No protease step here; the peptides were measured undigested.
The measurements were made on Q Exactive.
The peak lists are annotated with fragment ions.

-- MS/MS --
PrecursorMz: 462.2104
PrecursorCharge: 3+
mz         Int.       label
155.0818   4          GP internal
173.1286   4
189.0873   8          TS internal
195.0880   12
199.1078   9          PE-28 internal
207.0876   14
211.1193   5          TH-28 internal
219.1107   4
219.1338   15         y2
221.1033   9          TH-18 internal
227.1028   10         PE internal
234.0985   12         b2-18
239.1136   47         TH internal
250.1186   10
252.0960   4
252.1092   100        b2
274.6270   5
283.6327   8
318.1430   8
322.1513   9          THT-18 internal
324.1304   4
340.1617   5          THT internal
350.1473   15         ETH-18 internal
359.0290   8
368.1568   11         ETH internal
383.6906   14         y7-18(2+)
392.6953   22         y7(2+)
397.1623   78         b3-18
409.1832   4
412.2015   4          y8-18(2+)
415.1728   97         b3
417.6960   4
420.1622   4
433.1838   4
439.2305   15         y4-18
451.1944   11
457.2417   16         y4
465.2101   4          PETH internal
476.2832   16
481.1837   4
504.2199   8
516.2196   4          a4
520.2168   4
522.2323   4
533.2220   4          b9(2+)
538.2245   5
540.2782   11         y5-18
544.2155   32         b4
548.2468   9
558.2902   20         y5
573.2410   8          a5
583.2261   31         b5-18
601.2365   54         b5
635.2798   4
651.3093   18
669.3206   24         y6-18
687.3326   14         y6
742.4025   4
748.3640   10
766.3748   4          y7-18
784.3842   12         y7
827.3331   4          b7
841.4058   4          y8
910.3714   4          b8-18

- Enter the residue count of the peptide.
  A total of 12 residues.

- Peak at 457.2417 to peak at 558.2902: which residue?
  The step is 101.0485; threonine (T) has residue mass 101.0477 and matches it.

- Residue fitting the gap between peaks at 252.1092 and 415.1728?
  The gap amounts to 163.0636; the matching residue is tyrosine (Y) at residue mass 163.0633.

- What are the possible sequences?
  - HNYEGPETHTSL: very high